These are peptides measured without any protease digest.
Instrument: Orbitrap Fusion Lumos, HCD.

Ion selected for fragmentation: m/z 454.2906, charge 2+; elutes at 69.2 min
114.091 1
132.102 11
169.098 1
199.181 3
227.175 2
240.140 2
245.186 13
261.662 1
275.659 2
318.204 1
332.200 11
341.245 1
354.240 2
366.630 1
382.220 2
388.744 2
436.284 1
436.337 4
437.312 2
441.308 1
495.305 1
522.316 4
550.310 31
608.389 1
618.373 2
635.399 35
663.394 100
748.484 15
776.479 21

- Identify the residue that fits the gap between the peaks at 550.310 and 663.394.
  Peak-to-peak difference 113.084; matches leucine or isoleucine (L/I), residue mass 113.084.

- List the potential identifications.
  RPAGPALLL, probability 99%

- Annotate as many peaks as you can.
  y1-18 114.09
y1 132.10
internal PA 169.10
y2-18 227.18
b5^2 240.14
y2 245.19
b6^2 275.66
b7^2 332.20
b4 382.22
b8^2 388.74
a6 522.32
b6 550.31
a7 635.40
b7 663.39
a8 748.48
b8 776.48

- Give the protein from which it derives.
  Tissue alpha-L-fucosidase (FUCA1, P04066), residues 9 to 17.

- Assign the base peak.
  The annotation at m/z 663.394 is b7, which stands for the first 7 residues (RPAGPAL), charge 1+.